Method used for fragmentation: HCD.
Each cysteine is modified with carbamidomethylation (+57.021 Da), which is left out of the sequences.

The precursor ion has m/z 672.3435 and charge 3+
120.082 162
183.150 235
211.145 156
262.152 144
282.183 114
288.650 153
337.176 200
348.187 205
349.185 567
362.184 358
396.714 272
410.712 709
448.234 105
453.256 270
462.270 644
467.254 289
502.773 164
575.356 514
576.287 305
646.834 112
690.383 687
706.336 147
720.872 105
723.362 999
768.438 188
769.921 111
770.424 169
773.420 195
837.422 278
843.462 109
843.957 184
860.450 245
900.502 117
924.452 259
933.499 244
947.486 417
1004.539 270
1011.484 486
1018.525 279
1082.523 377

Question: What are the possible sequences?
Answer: PVNHQFPLASSM[Oxidation]DLLSSR
Certainty: 0.99

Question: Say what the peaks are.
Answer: Imm-F = 120.082, PL-CO internal = 183.150, PL internal = 211.145, y2 = 262.152, PLA internal = 282.183, b5++ = 288.650, y3 = 349.185, b6++ = 362.184, b7++ = 410.712, b4 = 448.234, y4 = 462.270, b8++ = 467.254, b9++ = 502.773, y5 = 575.356, y12++ = 646.834, y6 = 690.383, b6-NH3 = 706.336, b6 = 723.362, y7-CH4SO = 773.420, y7 = 837.422, y8-CH4SO = 860.450, y8 = 924.452, b8 = 933.499, y9-CH4SO = 947.486, b9 = 1004.539, y9 = 1011.484, y10-CH4SO = 1018.525, y10 = 1082.523

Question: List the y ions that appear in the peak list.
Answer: y2, y3, y4, y5, y6, y7, y8, y9, y10 and y12.

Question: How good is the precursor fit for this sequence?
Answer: The computed m/z is 672.3387; the error is therefore +7.2 ppm.

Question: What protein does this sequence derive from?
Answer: Breast cancer anti-estrogen resistance protein 3 (BCAR3, O75815), residues 14 to 31.

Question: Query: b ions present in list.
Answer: b4, b5, b6, b7, b8 and b9.